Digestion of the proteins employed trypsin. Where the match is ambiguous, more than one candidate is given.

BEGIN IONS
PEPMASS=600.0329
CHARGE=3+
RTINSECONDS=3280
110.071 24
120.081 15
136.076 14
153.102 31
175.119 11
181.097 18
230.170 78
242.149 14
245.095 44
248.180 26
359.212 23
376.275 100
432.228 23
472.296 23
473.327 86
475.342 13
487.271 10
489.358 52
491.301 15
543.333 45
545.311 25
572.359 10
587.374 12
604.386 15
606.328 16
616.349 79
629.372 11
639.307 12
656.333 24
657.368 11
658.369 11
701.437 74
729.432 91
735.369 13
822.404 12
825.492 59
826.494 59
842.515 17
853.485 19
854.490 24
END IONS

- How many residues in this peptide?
  Residues: 12.

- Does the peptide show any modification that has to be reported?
  Yes. Modification(s): a TMT 6/10/11-plex tag on the N-terminus and a TMT 6/10/11-plex tag on K12.

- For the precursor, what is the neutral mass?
  Evaluating 3 × (m/z − 1.00728) gives 1797.077 Da.

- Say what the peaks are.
  cleaved tag at 230.170, y1 at 376.275, b2 at 432.228, y2 at 473.327, b3 at 545.311, y3 at 587.374, b4 at 616.349, a5 at 701.437, b5 at 729.432, b6 at 842.515

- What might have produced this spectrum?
  [+229.1629]-SDIALIQIQNPK[+229.1629] (0.99)

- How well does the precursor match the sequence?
  Calculated m/z 600.0328 implies an error of +0.2 ppm.

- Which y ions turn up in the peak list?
  y1, y2 and y3.

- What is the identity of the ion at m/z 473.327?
  m/z 473.327 is due to y2, that is, the last 2 residues (PK), charge 1+.